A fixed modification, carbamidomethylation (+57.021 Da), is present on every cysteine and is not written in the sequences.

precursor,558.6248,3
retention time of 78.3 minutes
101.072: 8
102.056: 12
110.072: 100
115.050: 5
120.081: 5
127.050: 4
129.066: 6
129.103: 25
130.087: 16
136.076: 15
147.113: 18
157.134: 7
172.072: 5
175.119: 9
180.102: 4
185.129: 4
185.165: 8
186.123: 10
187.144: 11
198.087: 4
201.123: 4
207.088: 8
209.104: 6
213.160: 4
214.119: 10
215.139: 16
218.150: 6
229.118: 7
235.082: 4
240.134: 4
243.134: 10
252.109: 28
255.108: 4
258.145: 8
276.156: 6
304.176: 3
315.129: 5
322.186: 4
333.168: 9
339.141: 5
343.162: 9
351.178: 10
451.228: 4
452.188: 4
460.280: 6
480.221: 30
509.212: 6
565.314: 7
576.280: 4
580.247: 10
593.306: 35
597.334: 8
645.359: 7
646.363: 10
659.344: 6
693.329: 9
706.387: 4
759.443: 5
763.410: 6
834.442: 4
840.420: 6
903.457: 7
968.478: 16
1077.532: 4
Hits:
#1 HNVELIGANEHAIEK | 99%
Mods: none
Elemental formula: C72H116N22O24
Calculated monoisotopic mass: 1672.8533 Da
Bond coverage: 11 of 14
Protein: Carbamoyl phosphate synthase large chain (carB, A0ABR4R870)
Position in protein: 111-125
Observed mass: 1672.853 Da
Fragment annotation:
101.07 internal GA-CO
102.06 immonium E
110.07 immonium H
129.07 internal GA
129.10 y1-H2O
130.09 y1-NH3
147.11 y1
157.13 internal AI-CO
185.13 internal AI
186.12 internal NV-CO
201.12 internal VE-CO
209.10 internal HA
214.12 internal NV
215.14 internal EL-CO
229.12 internal VE
235.08 b2-NH3
243.13 internal EL
252.11 b2
258.15 y2-H2O
276.16 y2
315.13 internal ANE
322.19 internal HAI
333.17 b3-H2O
343.16 internal NVE
351.18 b3
451.23 internal EHAI
452.19 internal ANEH
460.28 y4
480.22 b4
565.31 a5
576.28 b5-NH3
593.31 b5
597.33 y5
706.39 b6
763.41 b7
834.44 b8
840.42 y7
968.48 y9
1077.53 b10

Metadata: Source species: Bordetella bronchiseptica. Conditions of this sample: material: cells; medium: Stainer-Scholte medium. Proteolysis: trypsin. Run on Q Exactive.